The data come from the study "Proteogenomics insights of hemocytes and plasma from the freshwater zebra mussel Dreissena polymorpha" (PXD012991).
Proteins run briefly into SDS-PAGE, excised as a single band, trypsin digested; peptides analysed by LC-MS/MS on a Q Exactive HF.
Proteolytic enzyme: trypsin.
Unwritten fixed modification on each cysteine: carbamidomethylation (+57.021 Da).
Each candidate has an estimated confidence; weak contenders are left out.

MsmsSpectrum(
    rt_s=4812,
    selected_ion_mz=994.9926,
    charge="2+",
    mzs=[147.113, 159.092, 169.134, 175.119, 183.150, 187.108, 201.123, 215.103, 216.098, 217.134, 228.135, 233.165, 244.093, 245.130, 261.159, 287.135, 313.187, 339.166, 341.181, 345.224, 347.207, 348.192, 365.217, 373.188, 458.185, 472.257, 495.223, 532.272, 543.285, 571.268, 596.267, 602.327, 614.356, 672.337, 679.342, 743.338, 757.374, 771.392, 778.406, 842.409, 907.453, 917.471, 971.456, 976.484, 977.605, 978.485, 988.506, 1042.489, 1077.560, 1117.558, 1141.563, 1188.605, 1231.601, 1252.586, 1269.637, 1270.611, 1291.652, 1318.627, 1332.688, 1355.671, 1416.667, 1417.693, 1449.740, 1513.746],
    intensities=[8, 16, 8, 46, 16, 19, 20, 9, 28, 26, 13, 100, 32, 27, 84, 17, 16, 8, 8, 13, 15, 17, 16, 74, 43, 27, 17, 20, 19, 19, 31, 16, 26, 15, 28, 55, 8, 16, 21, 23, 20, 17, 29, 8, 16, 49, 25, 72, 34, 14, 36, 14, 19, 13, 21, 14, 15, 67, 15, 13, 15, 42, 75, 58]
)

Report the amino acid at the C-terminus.
K = lysine.

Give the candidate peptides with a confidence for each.
FLSQPFQVAEVFTGSM(+15.99)GK
Probability correct: 99%

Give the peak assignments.
233.165 -> a2 | 261.159 -> b2 | 1449.740 -> y14-64 | 373.188 -> int(QPF) | 1042.489 -> y10 | 1513.746 -> y14 | 743.338 -> y7 | 978.485 -> y10-64 | 1141.563 -> y11 | 1077.560 -> y11-64 | 596.267 -> y6 | 971.456 -> y9 | 679.342 -> y7-64 | 472.257 -> int(PFQV) | 842.409 -> y8 | 778.406 -> y8-64 | 907.453 -> y9-64 | 532.272 -> y6-64 | 187.108 -> y2-17 | 495.223 -> y5 | 348.192 -> b3 | 1416.667 -> y13 | 672.337 -> int(PFQVAE) | 1252.586 -> y12-17 | 147.113 -> y1 | 757.374 -> y14^2

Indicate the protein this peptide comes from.
ATP synthase subunit beta (DPMN_063231, A0A9D4HJY7), residues 458 to 475.